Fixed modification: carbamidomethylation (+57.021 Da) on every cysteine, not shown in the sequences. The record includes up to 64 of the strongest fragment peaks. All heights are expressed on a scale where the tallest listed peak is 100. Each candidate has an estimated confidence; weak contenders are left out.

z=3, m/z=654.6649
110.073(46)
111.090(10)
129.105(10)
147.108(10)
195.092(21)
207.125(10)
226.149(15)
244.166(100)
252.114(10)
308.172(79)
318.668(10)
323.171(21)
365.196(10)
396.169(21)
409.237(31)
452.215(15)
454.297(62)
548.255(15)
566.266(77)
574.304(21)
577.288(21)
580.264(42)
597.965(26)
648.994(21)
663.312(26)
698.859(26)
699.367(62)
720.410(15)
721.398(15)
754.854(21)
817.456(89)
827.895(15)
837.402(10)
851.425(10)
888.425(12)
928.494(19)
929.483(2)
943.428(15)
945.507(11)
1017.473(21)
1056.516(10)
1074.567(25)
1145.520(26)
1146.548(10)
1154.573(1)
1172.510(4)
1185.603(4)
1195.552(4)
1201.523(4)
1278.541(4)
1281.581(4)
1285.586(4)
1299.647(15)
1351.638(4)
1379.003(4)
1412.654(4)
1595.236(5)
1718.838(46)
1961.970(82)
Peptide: LGHGSNPPQEQPHEPLPK - 99%
Molecular formula: C86H132N26O27
Precursor mass error: -1.4 ppm
Cleavages seen: 11 of 17
Source protein: Subtilisin inhibitor-like (LOC101488426, A0A1S2Y5V0)
Position in protein: 6-23
Taxon: Cicer arietinum
Measured neutral mass: 1960.973 Da
Residues whose order the peaks leave open: L1-G2, S5-N6, P8-Q9, H13-E14, P15-L16, P17-K18
Peak assignments:
110.073(46) [Imm-H]
111.090(10) [?]
129.105(10) [?]
147.108(10) [?]
195.092(21) [?]
207.125(10) [?]
226.149(15) [?]
244.166(100) [y2]
252.114(10) [?]
308.172(79) [b3]
318.668(10) [?]
323.171(21) [int(PPQ)]
365.196(10) [b4]
396.169(21) [?]
409.237(31) [y7++]
452.215(15) [int(PPQE)]
454.297(62) [y4]
548.255(15) [b6-H2O]
566.266(77) [b6]
574.304(21) [?]
577.288(21) [?]
580.264(42) [?]
597.965(26) [y16+++]
648.994(21) [precursor-NH3+++]
663.312(26) [b7]
698.859(26) [y12++]
699.367(62) [?]
720.410(15) [y6]
721.398(15) [?]
754.854(21) [b14++]
817.456(89) [y7]
827.895(15) [?]
837.402(10) [?]
851.425(10) [?]
888.425(12) [b9]
928.494(19) [y8-NH3]
929.483(2) [?]
943.428(15) [?]
945.507(11) [y8]
1017.473(21) [b10]
1056.516(10) [?]
1074.567(25) [y9]
1145.520(26) [b11]
1146.548(10) [?]
1154.573(1) [?]
1172.510(4) [?]
1185.603(4) [y10-NH3]
1195.552(4) [?]
1201.523(4) [?]
1278.541(4) [?]
1281.581(4) [?]
1285.586(4) [?]
1299.647(15) [y11]
1351.638(4) [?]
1379.003(4) [?]
1412.654(4) [?]
1595.236(5) [?]
1718.838(46) [b16]
1961.970(82) [precursor]

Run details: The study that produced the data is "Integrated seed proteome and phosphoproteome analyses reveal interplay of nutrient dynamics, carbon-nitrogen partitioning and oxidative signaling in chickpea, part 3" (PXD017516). The biological material was derived from Cicer arietinum. Recorded for this sample: material: seed; extract: TiO2 phosphopeptide enrichment. The proteins had been digested by trypsin. Run on TripleTOF 6600.